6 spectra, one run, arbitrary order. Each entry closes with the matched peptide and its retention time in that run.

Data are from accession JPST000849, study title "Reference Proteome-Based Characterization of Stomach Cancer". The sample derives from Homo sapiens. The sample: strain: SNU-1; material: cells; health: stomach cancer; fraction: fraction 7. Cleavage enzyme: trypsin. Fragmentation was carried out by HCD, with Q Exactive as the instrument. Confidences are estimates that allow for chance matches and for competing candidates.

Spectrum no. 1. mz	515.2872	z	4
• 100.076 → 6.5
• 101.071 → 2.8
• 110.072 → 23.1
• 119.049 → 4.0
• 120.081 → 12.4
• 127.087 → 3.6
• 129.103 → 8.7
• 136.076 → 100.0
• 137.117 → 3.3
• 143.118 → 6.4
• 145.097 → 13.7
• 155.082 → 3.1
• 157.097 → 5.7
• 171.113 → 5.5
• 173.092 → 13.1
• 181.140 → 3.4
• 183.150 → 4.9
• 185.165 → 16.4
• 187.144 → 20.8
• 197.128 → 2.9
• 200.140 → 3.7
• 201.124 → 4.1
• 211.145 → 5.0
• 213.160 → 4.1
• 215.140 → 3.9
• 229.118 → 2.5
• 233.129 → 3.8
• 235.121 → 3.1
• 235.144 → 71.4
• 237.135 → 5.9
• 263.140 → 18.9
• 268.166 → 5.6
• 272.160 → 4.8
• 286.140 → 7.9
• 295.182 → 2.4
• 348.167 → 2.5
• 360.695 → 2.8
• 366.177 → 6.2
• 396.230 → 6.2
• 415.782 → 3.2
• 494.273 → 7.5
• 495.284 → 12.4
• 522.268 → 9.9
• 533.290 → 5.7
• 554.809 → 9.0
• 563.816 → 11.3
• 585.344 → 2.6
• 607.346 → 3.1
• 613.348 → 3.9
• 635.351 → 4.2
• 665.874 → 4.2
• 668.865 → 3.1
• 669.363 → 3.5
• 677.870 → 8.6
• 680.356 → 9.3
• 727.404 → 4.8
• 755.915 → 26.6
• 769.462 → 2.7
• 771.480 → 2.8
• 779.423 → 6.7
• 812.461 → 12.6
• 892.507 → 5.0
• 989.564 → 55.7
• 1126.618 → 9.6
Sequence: YVATLGVEVHPLVFHTNR(+6.02)
Match confidence: 99%
Other candidates: nothing close
Assigned peaks:
110.072,immonium H
120.081,immonium F
129.103,internal-GV-CO
136.076,immonium Y
143.118,internal-VA-CO
145.097,internal-AT-CO
155.082,internal-AT-H2O
157.097,internal-GV
171.113,internal-VA
173.092,internal-AT
181.140,y1
183.150,internal-PL-CO
185.165,internal-LV-CO
187.144,internal-TL-CO
197.128,internal-TL-H2O
201.124,internal-VE-CO
211.145,internal-PL
213.160,internal-LV
215.140,internal-TL
229.118,internal-VE
235.121,internal-HP
235.144,a2
237.135,internal-VH
263.140,b2
272.160,internal-VAT
286.140,internal-GVE
295.182,y2
348.167,internal-EVH-H2O
366.177,internal-EVH
396.230,y3
495.284,y8(2+)
533.290,y4
554.809,y9-H2O(2+)
563.816,y9(2+)
613.348,y10(2+)
668.865,y11-H2O(2+)
669.363,y11-NH3(2+)
677.870,y11(2+)
680.356,y5
727.404,y12(2+)
755.915,y13(2+)
779.423,y6
812.461,y14(2+)
892.507,y7
989.564,y8
1126.618,y9
RT (min): 86.2

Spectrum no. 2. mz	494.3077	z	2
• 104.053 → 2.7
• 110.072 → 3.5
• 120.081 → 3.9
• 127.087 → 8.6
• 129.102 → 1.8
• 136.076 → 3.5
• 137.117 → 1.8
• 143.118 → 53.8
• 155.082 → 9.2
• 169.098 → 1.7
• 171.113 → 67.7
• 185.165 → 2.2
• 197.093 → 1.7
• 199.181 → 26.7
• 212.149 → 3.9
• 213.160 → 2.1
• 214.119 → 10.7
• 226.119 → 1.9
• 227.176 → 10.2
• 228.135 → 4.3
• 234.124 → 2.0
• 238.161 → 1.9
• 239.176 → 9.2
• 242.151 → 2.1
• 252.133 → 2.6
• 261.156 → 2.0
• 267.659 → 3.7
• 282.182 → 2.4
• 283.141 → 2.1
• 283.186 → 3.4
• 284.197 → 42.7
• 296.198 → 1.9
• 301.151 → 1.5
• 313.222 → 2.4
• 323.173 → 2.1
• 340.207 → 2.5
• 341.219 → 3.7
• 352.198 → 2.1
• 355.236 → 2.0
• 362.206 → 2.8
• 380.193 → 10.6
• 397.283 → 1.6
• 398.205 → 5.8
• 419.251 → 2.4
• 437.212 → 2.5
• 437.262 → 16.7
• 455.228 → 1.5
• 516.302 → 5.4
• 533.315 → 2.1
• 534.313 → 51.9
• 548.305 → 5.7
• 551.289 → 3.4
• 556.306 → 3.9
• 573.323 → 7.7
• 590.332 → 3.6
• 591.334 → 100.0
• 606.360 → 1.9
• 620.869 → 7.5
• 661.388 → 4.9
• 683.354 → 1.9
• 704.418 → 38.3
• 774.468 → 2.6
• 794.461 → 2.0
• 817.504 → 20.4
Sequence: AVLLGPPGAGK(+8.01)
Match confidence: 99%
Other candidates: nothing close
Assigned peaks:
127.087,internal-GP-CO
137.117,y1-H2O
143.118,a2
155.082,internal-GP
171.113,b2
185.165,internal-VL-CO
199.181,internal-LL-CO
212.149,y2
213.160,internal-VL
226.119,internal-PGA
227.176,internal-LL
252.133,internal-GPP
267.659,y6(2+)
283.141,internal-PGAG
283.186,y3
284.197,b3
323.173,internal-PPGA
340.207,y4
380.193,internal-PPGAG
397.283,b4
437.262,y5
534.313,y6
591.334,y7
704.418,y8
817.504,y9
RT (min): 44.6

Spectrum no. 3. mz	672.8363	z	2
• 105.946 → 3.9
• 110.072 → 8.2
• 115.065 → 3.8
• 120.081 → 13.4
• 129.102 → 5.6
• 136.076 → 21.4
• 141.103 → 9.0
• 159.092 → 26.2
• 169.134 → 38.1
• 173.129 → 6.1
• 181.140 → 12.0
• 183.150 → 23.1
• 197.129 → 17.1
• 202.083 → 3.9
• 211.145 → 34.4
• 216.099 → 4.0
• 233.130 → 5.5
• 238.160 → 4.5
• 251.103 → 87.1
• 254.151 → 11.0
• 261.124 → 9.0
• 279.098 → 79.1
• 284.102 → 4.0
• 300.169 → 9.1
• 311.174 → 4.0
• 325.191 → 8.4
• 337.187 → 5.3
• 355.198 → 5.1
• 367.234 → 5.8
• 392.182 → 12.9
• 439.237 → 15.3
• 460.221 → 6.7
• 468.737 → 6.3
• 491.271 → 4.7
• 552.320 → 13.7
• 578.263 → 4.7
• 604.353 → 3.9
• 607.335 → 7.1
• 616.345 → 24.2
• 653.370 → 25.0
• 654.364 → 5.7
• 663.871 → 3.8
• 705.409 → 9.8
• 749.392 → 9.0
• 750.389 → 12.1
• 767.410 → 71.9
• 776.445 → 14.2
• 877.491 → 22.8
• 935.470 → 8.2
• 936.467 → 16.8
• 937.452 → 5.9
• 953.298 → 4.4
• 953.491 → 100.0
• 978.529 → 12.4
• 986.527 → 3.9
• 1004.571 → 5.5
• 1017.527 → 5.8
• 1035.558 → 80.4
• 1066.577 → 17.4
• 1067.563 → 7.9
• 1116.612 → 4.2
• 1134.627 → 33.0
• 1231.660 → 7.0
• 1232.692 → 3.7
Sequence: DYIWNTLNSGR(+6.02)
Match confidence: 99%
Other candidates: nothing close
Assigned peaks:
136.076,immonium Y
159.092,immonium W
181.140,y1
202.083,internal-NS
216.099,internal-NT
238.160,y2
251.103,a2
279.098,b2
300.169,internal-IW
325.191,y3
392.182,b3
439.237,y4
468.737,y8-NH3(2+)
552.320,y5
578.263,b4
653.370,y6
749.392,y7-H2O
750.389,y7-NH3
767.410,y7
935.470,y8-H2O
936.467,y8-NH3
953.491,y8
1066.577,y9
RT (min): 85.7

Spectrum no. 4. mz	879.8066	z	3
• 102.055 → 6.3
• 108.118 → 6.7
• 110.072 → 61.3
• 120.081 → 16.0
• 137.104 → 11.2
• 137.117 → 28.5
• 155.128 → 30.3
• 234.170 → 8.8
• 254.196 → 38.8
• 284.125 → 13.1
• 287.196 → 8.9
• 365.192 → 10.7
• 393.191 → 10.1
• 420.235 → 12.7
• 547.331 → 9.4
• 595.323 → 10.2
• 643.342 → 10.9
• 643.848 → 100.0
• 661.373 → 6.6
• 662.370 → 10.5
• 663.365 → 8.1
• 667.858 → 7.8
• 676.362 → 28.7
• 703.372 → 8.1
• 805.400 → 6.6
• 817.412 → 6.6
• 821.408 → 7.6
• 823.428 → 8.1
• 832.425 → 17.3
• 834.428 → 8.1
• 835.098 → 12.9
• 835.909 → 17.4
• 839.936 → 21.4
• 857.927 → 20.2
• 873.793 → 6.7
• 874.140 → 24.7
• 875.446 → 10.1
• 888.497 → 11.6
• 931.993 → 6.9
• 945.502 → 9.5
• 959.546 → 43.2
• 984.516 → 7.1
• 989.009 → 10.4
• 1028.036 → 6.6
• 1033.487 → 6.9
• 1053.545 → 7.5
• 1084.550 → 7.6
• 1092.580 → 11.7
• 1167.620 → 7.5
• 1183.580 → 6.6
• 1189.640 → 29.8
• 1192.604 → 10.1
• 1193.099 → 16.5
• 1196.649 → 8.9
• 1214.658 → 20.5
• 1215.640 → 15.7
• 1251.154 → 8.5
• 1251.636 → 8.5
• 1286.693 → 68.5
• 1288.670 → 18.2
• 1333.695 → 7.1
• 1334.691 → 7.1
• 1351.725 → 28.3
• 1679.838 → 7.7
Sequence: K(+8.01)PADLQNLAPGTHPPFITFNSEVK(+8.01)
Match confidence: 99%
Other candidates: nothing close
Assigned peaks:
102.055,immonium E
110.072,immonium H
120.081,immonium F
137.117,y1-H2O
155.128,y1
234.170,b2
254.196,y2
284.125,internal-PAD
287.196,b3-H2O
393.191,internal-PGTH
420.235,b4
595.323,y10(2+)
643.848,y11(2+)
661.373,b6
667.858,b13-NH3(2+)
676.362,b13(2+)
703.372,y12-H2O(2+)
832.425,y7
839.936,y15(2+)
873.793,p-H2O(3+)
874.140,p-NH3(3+)
875.446,y16(2+)
888.497,b8
931.993,y17(2+)
945.502,y8
959.546,b9
989.009,y18(2+)
1092.580,y9
1189.640,y10
1192.604,b22(2+)
1193.099,b22(2+) M+1
1196.649,b12-H2O
1214.658,b12
1251.154,y23(2+)
1286.693,y11
1333.695,b13-H2O
1334.691,b13-NH3
1351.725,b13
RT (min): 88.6

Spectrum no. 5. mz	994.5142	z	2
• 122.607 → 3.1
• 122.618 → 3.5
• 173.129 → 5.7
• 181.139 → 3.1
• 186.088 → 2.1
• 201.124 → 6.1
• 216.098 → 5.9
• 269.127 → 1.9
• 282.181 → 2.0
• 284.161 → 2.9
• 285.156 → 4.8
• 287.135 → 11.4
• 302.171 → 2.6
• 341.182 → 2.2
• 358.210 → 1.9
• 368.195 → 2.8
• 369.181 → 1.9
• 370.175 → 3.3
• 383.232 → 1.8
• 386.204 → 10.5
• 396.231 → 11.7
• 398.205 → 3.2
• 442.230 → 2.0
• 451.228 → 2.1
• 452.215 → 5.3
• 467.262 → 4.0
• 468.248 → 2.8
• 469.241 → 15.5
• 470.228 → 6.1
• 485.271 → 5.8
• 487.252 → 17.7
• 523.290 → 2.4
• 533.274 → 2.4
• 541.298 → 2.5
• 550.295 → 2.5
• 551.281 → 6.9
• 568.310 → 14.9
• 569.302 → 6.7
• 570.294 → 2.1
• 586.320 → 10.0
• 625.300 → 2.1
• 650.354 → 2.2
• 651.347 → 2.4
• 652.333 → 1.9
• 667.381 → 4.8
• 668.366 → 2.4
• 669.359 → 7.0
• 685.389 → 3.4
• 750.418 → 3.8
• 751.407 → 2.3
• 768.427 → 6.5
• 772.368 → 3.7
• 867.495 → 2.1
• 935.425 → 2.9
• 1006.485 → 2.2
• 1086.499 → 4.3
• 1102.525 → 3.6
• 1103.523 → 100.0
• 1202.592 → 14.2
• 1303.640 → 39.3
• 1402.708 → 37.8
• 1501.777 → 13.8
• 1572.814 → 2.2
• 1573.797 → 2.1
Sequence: TVTNAVVTVPAYFNDSQR(+6.02)
Match confidence: 99%
Other candidates: nothing close
Assigned peaks:
173.129,a2
181.139,y1
186.088,internal-NA
201.124,b2
216.098,internal-TN
269.127,internal-TNA-H2O
284.161,b3-H2O
285.156,internal-NAV
287.135,internal-TNA
302.171,b3
386.204,internal-VTNA
396.231,y3
398.205,b4-H2O
469.241,b5-H2O
470.228,b5-NH3
487.252,b5
568.310,b6-H2O
586.320,b6
625.300,y5
667.381,b7-H2O
668.366,b7-NH3
685.389,b7
768.427,b8-H2O
772.368,y6
867.495,b9-H2O
935.425,y7
1086.499,y9-NH3
1103.523,y9
1202.592,y10
1303.640,y11
1402.708,y12
1501.777,y13
1572.814,y14
RT (min): 85.7

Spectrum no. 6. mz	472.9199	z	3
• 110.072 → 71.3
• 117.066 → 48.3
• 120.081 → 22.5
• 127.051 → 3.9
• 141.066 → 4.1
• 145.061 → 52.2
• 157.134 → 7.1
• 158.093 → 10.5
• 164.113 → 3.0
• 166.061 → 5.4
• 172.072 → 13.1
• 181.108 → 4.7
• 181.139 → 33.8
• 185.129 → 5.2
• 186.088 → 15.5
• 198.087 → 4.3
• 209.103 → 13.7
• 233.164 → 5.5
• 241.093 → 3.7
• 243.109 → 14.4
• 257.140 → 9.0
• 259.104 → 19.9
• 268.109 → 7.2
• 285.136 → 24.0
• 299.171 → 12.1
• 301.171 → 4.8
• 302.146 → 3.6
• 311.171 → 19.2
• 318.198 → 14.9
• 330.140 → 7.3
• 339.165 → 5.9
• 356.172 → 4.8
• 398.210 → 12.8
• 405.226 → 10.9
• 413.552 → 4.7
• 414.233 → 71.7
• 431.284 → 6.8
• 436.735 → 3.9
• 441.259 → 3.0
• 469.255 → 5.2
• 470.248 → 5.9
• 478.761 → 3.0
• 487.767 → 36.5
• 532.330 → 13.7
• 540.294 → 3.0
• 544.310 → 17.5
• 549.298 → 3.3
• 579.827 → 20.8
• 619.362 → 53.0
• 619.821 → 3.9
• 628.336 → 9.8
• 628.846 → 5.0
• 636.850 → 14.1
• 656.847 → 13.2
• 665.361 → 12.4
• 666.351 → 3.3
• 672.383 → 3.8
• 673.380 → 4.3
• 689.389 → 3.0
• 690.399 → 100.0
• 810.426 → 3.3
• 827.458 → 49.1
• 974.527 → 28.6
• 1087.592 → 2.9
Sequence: SGNALFHASTLHR(+6.02)
Match confidence: 99%
Other candidates: nothing close
Assigned peaks:
110.072,immonium H
117.066,a2
120.081,immonium F
127.051,b2-H2O
145.061,b2
157.134,internal-AL-CO
158.093,internal-NA-CO
164.113,y1-NH3
172.072,internal-GN
181.108,internal-HA-CO
181.139,y1
185.129,internal-AL
186.088,internal-NA
209.103,internal-HA
241.093,b3-H2O
243.109,internal-GNA
257.140,internal-FH-CO
259.104,b3
285.136,internal-FH
299.171,internal-NAL
301.171,y2-NH3
302.146,a4
318.198,y2
330.140,b4
356.172,internal-FHA
405.226,y7-H2O(2+)
414.233,y7(2+)
431.284,y3
469.255,internal-ALFH
478.761,y8-H2O(2+)
487.767,y8(2+)
532.330,y4
544.310,y9(2+)
579.827,y10(2+)
619.362,y5
628.336,y11-NH3(2+)
636.850,y11(2+)
656.847,y12-NH3(2+)
665.361,y12(2+)
672.383,y6-H2O
690.399,y6
810.426,y7-NH3
827.458,y7
974.527,y8
RT (min): 40.3